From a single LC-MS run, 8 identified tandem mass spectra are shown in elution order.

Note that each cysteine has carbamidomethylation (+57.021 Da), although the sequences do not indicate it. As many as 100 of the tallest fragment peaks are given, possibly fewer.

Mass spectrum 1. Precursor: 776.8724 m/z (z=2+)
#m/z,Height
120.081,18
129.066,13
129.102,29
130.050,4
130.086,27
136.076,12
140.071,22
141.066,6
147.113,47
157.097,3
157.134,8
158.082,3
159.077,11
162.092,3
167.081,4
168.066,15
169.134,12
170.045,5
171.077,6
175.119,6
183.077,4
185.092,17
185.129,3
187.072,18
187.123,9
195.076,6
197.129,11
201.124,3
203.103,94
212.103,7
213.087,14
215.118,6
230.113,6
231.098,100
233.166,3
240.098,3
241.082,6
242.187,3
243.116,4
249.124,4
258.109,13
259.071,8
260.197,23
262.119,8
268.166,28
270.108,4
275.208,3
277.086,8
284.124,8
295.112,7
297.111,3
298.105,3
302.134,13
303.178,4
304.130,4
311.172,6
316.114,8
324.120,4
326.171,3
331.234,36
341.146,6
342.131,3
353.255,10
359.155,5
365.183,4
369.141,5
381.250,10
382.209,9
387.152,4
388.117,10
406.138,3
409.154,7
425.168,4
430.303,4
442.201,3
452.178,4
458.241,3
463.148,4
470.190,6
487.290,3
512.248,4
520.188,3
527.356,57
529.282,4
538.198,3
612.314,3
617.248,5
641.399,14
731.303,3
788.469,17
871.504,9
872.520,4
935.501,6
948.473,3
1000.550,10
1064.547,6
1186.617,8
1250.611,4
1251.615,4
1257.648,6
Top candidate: TEAGEEM[Oxidation]FNPVAIK selected as M+1
Estimated confidence: 99%
Ion assignments: 231.098 is b2, 203.103 is a2, 527.356 is y5, 147.113 is y1, 331.234 is y3, 129.102 is y1-H2O, 268.166 is int(PVA), 130.086 is y1-NH3, 260.197 is y2, 187.072 is int(GE), 120.081 is F immonium, 788.469 is y7, 641.399 is y6, 213.087 is b2-H2O, 129.066 is int(AG), 258.109 is int(EAG), 302.134 is b3, 169.134 is int(PV-CO), 159.077 is int(GE-CO), 197.129 is int(PV), 381.250 is int(PVAI), 1000.550 is y9-CH4SO, 382.209 is int(NPVA), 871.504 is y8-CH4SO, 1186.617 is y11-CH4SO, 277.086 is int(EM[Oxidation]), 262.119 is int(FN), 284.124 is b3-H2O, 316.114 is int(GEE), 157.134 is int(AI-CO), 409.154 is int(M[Oxidation]FN), 295.112 is int(M[Oxidation]F), 212.103 is int(NP), 935.501 is y8, 1257.648 is y12-CH4SO, 470.190 is b5-H2O, 1064.547 is y9, 311.172 is int(NPV), 341.146 is b4-H2O, 359.155 is b4, 617.248 is b6, 387.152 is int(EAGE), 463.148 is int(GEEM[Oxidation]), 430.303 is y4, 1251.615 is y11+i, 1250.611 is y11, 240.098 is int(EAG-H2O), 242.187 is y2-H2O, 458.241 is int(FNPV), 298.105 is int(GEE-H2O), 185.129 is int(AI), 538.198 is int(EM[Oxidation]FN)

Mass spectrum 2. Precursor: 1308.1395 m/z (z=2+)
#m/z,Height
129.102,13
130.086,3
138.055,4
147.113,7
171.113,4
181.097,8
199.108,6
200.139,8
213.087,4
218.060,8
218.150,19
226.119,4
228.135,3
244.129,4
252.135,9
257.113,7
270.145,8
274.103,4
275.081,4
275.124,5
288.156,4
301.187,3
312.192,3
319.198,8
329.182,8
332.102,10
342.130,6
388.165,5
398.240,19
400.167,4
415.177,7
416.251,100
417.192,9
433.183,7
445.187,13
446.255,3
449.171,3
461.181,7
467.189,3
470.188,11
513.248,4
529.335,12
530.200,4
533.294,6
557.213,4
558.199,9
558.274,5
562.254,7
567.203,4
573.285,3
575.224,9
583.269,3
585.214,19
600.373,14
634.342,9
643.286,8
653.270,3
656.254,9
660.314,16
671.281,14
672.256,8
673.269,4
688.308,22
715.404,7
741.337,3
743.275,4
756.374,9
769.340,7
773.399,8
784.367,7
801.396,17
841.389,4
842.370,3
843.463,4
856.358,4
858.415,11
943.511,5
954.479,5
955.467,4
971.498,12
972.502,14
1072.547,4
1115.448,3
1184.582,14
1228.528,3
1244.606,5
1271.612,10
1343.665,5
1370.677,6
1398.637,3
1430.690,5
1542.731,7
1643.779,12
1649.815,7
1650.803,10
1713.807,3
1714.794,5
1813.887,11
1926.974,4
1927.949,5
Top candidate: DKGCNIIGITGDVSPDEQDALPTAK selected as M+1
Estimated confidence: 99%
Ion assignments: 416.251 is y4, 688.308 is b6, 218.150 is y2, 398.240 is y4-H2O, 585.214 is int(PDEQD), 801.396 is b7, 660.314 is a6, 972.502 is y9, 1184.582 is y11, 600.373 is y6, 671.281 is b6-NH3, 445.187 is int(GCNI), 129.102 is y1-H2O, 971.498 is b9, 529.335 is y5, 1643.779 is y16, 470.188 is int(PDEQ), 1813.887 is y18, 858.415 is b8, 1271.612 is y12, 332.102 is int(GCN), 558.199 is b5-NH3, 252.135 is int(PTA-H2O), 656.254 is int(PDEQDA), 575.224 is b5, 319.198 is y3, 773.399 is a7, 218.060 is int(GC), 181.097 is int(PT-H2O), 329.182 is int(GITG), 200.139 is y2-H2O, 270.145 is int(PTA), 784.367 is b7-NH3, 147.113 is y1, 1542.731 is y15, 715.404 is y7, 461.181 is b4, 342.130 is int(PDE), 1370.677 is y13, 199.108 is int(PT), 388.165 is int(CNI), 1244.606 is b12, 943.511 is a9, 1430.690 is b14, 1343.665 is b13, 954.479 is b9-NH3, 226.119 is b2-H2O, 1926.974 is y19, 841.389 is b8-NH3, 1072.547 is b10, 557.213 is b5-H2O, 171.113 is int(IG), 213.087 is int(PD), 274.103 is int(TGD), 843.463 is y8, 244.129 is b2, 955.467 is y9-NH3, 275.081 is int(CN), 130.086 is y1-NH3, 301.187 is y3-H2O, 312.192 is int(LPT), 228.135 is int(NI)

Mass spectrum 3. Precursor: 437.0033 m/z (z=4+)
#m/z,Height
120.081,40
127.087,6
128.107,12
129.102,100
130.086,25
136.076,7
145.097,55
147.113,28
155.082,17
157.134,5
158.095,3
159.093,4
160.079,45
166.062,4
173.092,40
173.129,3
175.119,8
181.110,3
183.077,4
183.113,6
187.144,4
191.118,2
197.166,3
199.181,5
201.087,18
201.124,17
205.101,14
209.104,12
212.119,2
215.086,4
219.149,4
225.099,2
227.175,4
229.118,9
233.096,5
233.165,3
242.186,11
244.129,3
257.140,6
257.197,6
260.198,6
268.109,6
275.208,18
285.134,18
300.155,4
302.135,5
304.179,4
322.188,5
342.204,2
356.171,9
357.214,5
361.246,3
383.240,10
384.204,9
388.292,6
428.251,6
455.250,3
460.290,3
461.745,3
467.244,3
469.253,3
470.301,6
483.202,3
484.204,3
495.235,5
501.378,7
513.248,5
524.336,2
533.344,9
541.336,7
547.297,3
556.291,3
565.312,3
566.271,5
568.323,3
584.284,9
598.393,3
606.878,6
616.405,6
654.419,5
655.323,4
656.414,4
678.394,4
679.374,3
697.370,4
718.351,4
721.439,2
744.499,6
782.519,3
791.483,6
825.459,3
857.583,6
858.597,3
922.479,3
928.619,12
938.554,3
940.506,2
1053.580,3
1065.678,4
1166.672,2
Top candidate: MTAEVFHALKDILKK selected as M+1
Estimated confidence: 99%
Ion assignments: 129.102 is y1-H2O, 120.081 is F immonium, 147.113 is y1, 130.086 is y1-NH3, 275.208 is y2, 205.101 is a2, 928.619 is y8, 384.204 is int(VFH), 533.344 is y9^2, 356.171 is int(FHA), 501.378 is y4, 388.292 is y3, 606.878 is y10^2, 744.499 is y6, 470.301 is int(LKDI), 428.251 is int(ALKD), 857.583 is y7, 257.197 is y2-H2O, 616.405 is y5, 357.214 is int(LKD), 233.096 is b2, 322.188 is int(HAL), 302.135 is int(TAE), 513.248 is int(EVFH), 656.414 is y11^2, 215.086 is b2-H2O, 1065.678 is y9, 300.155 is int(AEV), 469.253 is int(FHAL), 556.291 is b10-NH3^2, 598.393 is y5-H2O, 342.204 is int(DIL), 524.336 is y9-H2O^2

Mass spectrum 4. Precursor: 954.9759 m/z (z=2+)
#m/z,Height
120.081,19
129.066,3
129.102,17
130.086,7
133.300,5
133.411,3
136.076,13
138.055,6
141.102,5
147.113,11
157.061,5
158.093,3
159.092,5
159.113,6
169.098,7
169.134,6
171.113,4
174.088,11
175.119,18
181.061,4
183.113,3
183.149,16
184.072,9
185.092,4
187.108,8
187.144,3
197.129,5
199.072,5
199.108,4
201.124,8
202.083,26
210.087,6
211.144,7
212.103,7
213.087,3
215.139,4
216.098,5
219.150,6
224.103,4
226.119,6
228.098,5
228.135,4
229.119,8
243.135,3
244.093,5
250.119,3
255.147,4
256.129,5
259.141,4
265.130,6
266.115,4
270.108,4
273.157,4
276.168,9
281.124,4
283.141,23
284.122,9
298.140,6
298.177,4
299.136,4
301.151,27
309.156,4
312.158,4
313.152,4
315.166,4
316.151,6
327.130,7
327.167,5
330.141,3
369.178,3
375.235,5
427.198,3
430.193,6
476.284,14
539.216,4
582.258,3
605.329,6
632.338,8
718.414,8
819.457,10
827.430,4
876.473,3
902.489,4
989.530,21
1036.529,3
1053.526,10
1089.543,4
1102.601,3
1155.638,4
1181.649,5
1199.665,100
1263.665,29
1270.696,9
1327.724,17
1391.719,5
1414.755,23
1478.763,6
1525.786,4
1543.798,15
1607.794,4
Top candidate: NSVESGAPISM[Oxidation]TLETVTR selected as M+1
Estimated confidence: 99%
Ion assignments: 1199.665 is y11-CH4SO, 1263.665 is y11, 301.151 is b3, 202.083 is b2, 283.141 is b3-H2O, 1414.755 is y14-CH4SO, 989.530 is y9-CH4SO, 175.119 is y1, 1327.724 is y13-CH4SO, 1543.798 is y15-CH4SO, 476.284 is y4, 174.088 is a2, 819.457 is y7, 1053.526 is y9, 276.168 is y2, 184.072 is b2-H2O, 284.122 is b3-NH3, 1270.696 is y12-CH4SO, 718.414 is y6, 632.338 is y11^2, 316.151 is int(SVE), 430.193 is b4, 298.140 is int(SVE-H2O), 1478.763 is y14, 226.119 is int(GAP), 605.329 is y5, 1391.719 is y13, 216.098 is int(SGA), 375.235 is y3, 313.152 is int(SGAP), 298.177 is int(PIS), 1607.794 is y15, 259.141 is y2-NH3, 273.157 is a3, 158.093 is y1-NH3

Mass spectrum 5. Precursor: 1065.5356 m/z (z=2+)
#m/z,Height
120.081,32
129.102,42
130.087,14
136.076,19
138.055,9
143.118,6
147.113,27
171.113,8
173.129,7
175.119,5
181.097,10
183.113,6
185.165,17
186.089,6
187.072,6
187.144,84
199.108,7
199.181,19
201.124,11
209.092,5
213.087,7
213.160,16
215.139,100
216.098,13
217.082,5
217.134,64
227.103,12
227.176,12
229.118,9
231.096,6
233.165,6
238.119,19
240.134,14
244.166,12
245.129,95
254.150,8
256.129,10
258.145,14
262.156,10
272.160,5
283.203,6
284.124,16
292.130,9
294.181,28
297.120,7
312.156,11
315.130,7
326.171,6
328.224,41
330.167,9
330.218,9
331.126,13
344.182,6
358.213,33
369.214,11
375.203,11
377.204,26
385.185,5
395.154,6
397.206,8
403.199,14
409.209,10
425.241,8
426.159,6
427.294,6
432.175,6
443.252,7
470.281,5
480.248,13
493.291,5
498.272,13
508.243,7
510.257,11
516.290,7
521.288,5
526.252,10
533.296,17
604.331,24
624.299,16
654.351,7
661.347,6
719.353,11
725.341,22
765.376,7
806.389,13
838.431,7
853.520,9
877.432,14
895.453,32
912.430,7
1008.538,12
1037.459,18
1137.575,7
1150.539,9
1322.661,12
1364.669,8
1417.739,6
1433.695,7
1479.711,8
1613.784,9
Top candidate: GTPFIYQGQEIGLTNTDFK selected as M+1
Estimated confidence: 99%
Ion assignments: 129.102 is y1-H2O, 358.213 is int(PFI), 895.453 is y8, 120.081 is F immonium, 294.181 is y2, 147.113 is y1, 725.341 is y6, 238.119 is b3-H2O, 136.076 is Y immonium, 624.299 is y5, 130.087 is y1-NH3, 403.199 is b4, 498.272 is b5-H2O, 331.126 is int(NTD), 1008.538 is y9, 1322.661 is y12, 510.257 is y4, 375.203 is a4, 409.209 is y3, 256.129 is b3, 1613.784 is y14, 254.150 is int(GLT-H2O), 838.431 is y7, 1433.695 is y13-NH3, 1137.575 is y10, 297.120 is int(GQE-H2O), 315.130 is int(GQE), 432.175 is int(TNTD), 385.185 is b4-H2O, 272.160 is int(GLT)

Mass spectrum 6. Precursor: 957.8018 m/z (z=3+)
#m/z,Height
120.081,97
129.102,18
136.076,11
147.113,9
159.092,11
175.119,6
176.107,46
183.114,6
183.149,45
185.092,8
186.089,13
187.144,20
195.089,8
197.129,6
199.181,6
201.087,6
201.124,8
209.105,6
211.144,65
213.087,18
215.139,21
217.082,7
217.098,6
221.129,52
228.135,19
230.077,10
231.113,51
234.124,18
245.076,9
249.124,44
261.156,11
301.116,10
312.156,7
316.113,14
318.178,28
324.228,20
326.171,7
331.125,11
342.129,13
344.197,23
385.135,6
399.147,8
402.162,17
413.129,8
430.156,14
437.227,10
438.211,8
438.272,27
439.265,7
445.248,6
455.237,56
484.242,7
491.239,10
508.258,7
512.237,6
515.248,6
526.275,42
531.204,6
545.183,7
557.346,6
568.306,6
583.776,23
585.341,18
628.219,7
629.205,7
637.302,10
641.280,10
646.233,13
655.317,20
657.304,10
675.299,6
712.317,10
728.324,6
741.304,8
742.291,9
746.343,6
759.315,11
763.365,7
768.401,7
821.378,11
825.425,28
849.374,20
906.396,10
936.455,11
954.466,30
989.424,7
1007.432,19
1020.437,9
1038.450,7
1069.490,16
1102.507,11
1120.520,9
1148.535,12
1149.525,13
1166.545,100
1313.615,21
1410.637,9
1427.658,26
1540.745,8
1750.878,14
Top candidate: FTITDNAEDLPLINFPDEGLEAHGNK selected as M+1
Estimated confidence: 99%
Ion assignments: 1166.545 is y11, 120.081 is F immonium, 211.144 is int(LP), 455.237 is y4, 221.129 is a2, 231.113 is b2-H2O, 183.149 is int(LP-CO), 249.124 is b2, 526.275 is y5, 954.466 is y9, 318.178 is y3, 825.425 is y8, 438.272 is int(PLIN), 1427.658 is y13, 583.776 is y11^2, 344.197 is b3-H2O, 215.139 is int(TI), 1313.615 is y12, 324.228 is int(LPL), 655.317 is y6, 187.144 is int(TI-CO), 1007.432 is b9, 228.135 is int(IN), 213.087 is int(PD), 585.341 is int(PLINF), 129.102 is y1-H2O, 402.162 is int(TDNA), 1069.490 is y10, 430.156 is int(DNAE), 316.113 is int(AED), 1750.878 is y16, 186.089 is int(NA), 342.129 is int(PDE), 1149.525 is y11-NH3, 1148.535 is y11-H2O, 331.125 is int(TDN), 261.156 is y2, 936.455 is y9-H2O, 1102.507 is b10-H2O, 637.302 is y6-H2O, 641.280 is int(PDEGLE), 301.116 is int(DNA), 437.227 is y4-H2O, 230.077 is int(DN), 1410.637 is y13-NH3, 245.076 is int(ED), 147.113 is y1, 1120.520 is b10, 1540.745 is y14, 195.089 is int(HG), 185.092 is int(PD-CO), 438.211 is y4-NH3, 326.171 is int(DLP), 217.082 is int(TD), 989.424 is b9-H2O, 763.365 is b7, 768.401 is y7, 209.105 is int(AH), 512.237 is int(PDEGL), 746.343 is b7-NH3, 197.129 is int(TI-H2O), 445.248 is b4-H2O, 675.299 is b6-NH3, 201.087 is int(AE)

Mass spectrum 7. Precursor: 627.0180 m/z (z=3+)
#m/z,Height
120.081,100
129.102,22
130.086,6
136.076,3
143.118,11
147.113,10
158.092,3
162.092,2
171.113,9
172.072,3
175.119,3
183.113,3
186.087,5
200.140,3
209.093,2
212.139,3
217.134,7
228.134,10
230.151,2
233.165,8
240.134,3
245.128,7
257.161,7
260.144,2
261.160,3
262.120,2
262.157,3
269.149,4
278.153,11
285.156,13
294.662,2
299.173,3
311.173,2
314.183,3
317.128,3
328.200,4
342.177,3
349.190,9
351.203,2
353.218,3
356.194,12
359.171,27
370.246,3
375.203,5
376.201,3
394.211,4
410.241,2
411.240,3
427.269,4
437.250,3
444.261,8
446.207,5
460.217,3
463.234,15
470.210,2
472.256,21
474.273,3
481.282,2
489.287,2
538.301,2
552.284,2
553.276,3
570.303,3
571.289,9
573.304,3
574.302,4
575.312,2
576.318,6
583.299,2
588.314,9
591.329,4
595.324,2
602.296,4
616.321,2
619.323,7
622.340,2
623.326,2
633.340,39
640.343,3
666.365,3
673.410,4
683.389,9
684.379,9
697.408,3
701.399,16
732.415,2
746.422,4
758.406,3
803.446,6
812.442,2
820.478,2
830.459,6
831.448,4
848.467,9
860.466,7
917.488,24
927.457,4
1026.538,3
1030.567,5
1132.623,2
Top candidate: KTPFNLFLGGGLGLNAMK selected as M+1
Estimated confidence: 99%
Ion assignments: 120.081 is F immonium, 633.340 is y6, 359.171 is int(PFN), 917.488 is y10, 129.102 is y1-H2O, 472.256 is int(PFNL), 701.399 is b6, 463.234 is y4, 285.156 is int(GLN), 356.194 is int(GLNA), 143.118 is int(LG-CO), 278.153 is y2, 147.113 is y1, 228.134 is int(NL), 571.289 is b5-NH3, 349.190 is y3, 848.467 is b7, 588.314 is b5, 171.113 is int(LG), 684.379 is b6-NH3, 683.389 is b6-H2O, 233.165 is int(LF-CO), 217.134 is int(PF-CO), 860.466 is y9, 619.323 is int(PFNLF), 245.128 is int(PF), 576.318 is y5, 803.446 is y8, 830.459 is b7-H2O, 130.086 is y1-NH3, 446.207 is y4-NH3, 186.087 is int(NA), 375.203 is int(FNL), 1030.567 is y11, 831.448 is b7-NH3, 746.422 is y7, 200.140 is int(NL-CO), 172.072 is int(GGG), 261.160 is int(LF), 158.092 is int(NA-CO), 460.217 is int(TPFN), 299.173 is int(LNA), 317.128 is int(NAM), 474.273 is b4, 570.303 is b5-H2O, 212.139 is b2-H2O, 820.478 is a7, 230.151 is b2, 262.120 is int(FN), 538.301 is b10^2, 1132.623 is b11, 481.282 is b8^2, 294.662 is b5^2, 260.144 is y2-H2O, 351.203 is b6^2

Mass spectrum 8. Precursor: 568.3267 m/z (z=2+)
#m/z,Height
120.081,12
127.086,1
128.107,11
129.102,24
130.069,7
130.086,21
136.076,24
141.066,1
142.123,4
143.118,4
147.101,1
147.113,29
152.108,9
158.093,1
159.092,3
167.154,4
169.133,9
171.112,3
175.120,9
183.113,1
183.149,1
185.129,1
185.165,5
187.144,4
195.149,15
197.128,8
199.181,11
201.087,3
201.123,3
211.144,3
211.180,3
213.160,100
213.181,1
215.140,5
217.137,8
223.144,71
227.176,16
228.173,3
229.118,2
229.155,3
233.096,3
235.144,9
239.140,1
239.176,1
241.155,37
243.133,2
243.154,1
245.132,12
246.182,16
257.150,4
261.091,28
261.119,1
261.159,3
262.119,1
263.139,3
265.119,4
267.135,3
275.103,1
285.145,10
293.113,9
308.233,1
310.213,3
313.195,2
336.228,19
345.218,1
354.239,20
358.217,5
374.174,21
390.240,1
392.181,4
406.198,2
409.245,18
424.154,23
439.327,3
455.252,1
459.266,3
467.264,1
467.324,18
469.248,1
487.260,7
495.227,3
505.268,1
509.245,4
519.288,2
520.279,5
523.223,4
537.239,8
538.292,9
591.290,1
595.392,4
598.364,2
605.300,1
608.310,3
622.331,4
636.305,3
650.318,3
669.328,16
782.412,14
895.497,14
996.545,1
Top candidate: [Delta:H(2)C(2)]-ITLLMEYVK
Estimated confidence: 90%
Ion assignments: 213.160 is a2, 223.144 is b2-H2O, 241.155 is b2, 147.113 is y1, 261.091 is int(ME), 136.076 is Y immonium, 129.102 is y1-H2O, 424.154 is int(MEY), 374.174 is int(LME), 130.086 is y1-NH3, 354.239 is b3, 336.228 is b3-H2O, 467.324 is b4, 409.245 is y3, 227.176 is int(LL), 246.182 is y2, 669.328 is y5, 895.497 is y7, 782.412 is y6, 245.132 is int(LM), 199.181 is int(LL-CO), 538.292 is y4, 293.113 is int(EY), 235.144 is int(YV-CO), 197.128 is int(TL-H2O), 217.137 is int(LM-CO), 537.239 is int(LMEY), 487.260 is int(LLME), 215.140 is int(TL), 358.217 is int(LLM), 520.279 is y4-H2O, 265.119 is int(EY-CO), 392.181 is int(EYV), 523.223 is int(MEYV), 187.144 is int(TL-CO), 439.327 is a4, 233.096 is int(ME-CO), 229.155 is y2-NH3, 263.139 is int(YV), 459.266 is int(TLLM), 598.364 is b5, 275.103 is int(EY-H2O), 996.545 is y8

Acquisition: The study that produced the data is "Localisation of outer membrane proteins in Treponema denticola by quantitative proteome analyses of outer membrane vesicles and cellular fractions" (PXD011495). Taxonomy: Treponema denticola ATCC 35405. Sample conditions: strain: ATCC 35405. Digestion enzyme: trypsin. The instrument was Q Exactive, and the fragmentation method was HCD.